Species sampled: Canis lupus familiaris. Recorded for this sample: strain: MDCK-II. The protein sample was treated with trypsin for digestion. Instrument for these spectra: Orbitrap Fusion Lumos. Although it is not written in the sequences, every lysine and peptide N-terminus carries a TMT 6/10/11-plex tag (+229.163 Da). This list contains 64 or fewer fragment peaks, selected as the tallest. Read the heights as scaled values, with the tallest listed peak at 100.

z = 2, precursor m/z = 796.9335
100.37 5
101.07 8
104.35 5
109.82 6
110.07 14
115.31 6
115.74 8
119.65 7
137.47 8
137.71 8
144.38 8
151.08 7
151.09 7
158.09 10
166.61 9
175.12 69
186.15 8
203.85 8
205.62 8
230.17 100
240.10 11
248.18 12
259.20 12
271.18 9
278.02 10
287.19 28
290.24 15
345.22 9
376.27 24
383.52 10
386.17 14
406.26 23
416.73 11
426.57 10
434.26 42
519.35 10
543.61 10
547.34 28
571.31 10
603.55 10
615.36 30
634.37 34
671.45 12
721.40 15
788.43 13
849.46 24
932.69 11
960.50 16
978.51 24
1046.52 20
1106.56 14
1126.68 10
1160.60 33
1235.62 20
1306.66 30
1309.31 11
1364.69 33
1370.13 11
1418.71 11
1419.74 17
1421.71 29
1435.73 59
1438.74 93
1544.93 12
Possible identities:
  GFLSSQEQQALR | near certain, 99%
Modifications: only the fixed ones | Theoretical neutral mass: 1591.8521 Da | Mass error: +0.2 ppm | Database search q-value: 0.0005 | From protein: Scaffolding anchor of CK1 domain-containing protein (FAM83F, A0A8C0QC73) | Position in protein: 57-68 | Neutral mass: 1591.852 Da | Residues whose order the peaks leave open: Q9-L11
Labelled peaks:
175.12  y1
615.36  y5
1046.52  y9
287.19  b1
434.26  b2
547.34  b3
634.37  b4
721.40  b5
849.46  b6
978.51  b7
1106.56  b8
158.09  y1-NH3
271.18  y2-NH3
960.50  b7-H2O
259.20  a1
406.26  a2
519.35  a3
386.17  QEQ internal
101.07  imm Q
230.17  whole tag